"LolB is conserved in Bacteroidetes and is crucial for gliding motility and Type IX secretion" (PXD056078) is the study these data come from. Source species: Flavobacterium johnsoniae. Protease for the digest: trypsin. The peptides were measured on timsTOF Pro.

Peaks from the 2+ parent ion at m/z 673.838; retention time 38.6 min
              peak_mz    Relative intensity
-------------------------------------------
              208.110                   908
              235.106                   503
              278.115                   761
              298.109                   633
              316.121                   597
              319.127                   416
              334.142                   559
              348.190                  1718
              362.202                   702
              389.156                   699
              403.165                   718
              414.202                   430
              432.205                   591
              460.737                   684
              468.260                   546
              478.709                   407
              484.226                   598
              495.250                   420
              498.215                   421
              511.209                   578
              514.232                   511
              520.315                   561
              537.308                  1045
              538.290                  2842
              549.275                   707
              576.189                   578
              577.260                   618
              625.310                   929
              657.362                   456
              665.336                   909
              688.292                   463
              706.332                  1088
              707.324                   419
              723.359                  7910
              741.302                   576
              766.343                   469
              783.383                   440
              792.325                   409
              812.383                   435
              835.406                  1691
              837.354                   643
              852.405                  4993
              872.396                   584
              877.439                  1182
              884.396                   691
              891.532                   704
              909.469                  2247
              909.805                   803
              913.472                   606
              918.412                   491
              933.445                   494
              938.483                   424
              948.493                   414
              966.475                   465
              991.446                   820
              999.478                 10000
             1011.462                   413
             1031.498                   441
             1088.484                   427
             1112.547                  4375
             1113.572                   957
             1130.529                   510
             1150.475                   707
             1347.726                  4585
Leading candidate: AYIFEGENYLK
How sure: 99%
PTMs: none
Chemical formula: C64H91N13O19
Calculated mass: 1345.6554 Da
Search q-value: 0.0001
Measured neutral mass: 1345.661 Da
Explained peaks: 999.478 is y8+ | 723.359 is y6+ | 852.405 is y7+ | 1112.547 is y9+ | 348.190 is b3+ | 706.332 is y6-NH3+ | 537.308 is y4+ | 235.106 is b2+ | 495.250 is b4+